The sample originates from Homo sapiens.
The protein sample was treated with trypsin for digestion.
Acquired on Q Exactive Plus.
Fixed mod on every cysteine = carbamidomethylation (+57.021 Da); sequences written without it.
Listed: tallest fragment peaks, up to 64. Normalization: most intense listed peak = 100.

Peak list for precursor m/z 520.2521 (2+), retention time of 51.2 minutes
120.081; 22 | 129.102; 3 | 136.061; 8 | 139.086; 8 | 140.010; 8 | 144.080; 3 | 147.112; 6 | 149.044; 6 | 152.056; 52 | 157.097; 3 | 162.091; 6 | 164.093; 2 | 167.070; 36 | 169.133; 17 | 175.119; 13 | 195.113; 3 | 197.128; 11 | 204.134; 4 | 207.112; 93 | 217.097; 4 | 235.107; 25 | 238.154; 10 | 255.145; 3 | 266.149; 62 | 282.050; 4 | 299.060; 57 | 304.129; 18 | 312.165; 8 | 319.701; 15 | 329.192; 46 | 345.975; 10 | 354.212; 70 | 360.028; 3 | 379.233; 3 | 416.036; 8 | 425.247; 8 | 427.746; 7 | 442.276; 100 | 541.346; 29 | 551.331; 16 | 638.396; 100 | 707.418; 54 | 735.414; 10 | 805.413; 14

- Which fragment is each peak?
  y6 638.396, y4 442.276, a2 207.112, y7-98^2+ 354.212, y7-98 707.418, y3 329.192, y5 541.346, b2 235.107, imm. F 120.081, b3-98 304.129, PV-28 internal 169.133, y6^2+ 319.701, y1 175.119, PV internal 197.128, y4-17 425.247, y3-17 312.165, y8-98^2+ 427.746, b2-18 217.097, y2-17 255.145

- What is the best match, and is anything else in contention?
    SFS[Phospho]PVLGPR	99%

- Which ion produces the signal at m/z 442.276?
  m/z 442.276 is due to y4, that is, the last 4 residues (LGPR), charge 1+.